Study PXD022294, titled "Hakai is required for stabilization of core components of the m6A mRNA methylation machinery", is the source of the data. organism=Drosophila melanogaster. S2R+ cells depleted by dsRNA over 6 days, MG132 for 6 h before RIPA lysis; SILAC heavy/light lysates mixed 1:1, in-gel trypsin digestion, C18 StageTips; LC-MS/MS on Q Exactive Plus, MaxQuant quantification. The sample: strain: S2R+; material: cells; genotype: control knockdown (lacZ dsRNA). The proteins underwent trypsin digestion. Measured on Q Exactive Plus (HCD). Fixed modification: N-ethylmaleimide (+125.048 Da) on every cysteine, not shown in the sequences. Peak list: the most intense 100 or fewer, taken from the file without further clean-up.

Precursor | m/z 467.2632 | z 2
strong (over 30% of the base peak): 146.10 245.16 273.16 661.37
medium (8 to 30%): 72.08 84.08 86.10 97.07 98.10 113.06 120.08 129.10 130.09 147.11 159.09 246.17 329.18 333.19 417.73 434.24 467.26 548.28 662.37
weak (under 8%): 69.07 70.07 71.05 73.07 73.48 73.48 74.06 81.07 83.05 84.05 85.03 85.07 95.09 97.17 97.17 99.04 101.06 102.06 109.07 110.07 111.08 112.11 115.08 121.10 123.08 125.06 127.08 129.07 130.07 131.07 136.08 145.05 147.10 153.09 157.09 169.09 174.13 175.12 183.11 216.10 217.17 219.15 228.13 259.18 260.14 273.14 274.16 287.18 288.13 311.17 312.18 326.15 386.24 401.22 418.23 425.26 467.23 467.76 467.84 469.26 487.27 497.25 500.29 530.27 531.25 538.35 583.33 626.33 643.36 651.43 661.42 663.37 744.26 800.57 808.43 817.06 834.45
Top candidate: (+26.02)-VFLNTWK, likely, 70%
Measured neutral mass: 932.512 Da
Ions assigned: 72.08 immonium V, 74.06 immonium T, 84.08 immonium K-17, 86.10 immonium L/I, 98.10 a1, 120.08 immonium F, 129.10 y1-18, 130.09 y1-17, 147.11 y1, 159.09 immonium W, 216.10 int NT, 228.13 int LN, 245.16 a2, 246.17 a2 13C, 260.14 int TW-28, 273.16 b2, 274.16 b2 13C, 288.13 int TW, 311.17 int LNT-18, 312.18 int LNT-18 13C, 329.18 int LNT, 333.19 y2, 386.24 b3, 434.24 y3, 467.26 precursor^2, 467.76 precursor^2 13C, 500.29 b4, 530.27 y4-18, 531.25 y4-17, 548.28 y4, 583.33 b5-18, 643.36 y5-18, 661.37 y5, 662.37 y5 13C, 663.37 y5 13C2, 808.43 y6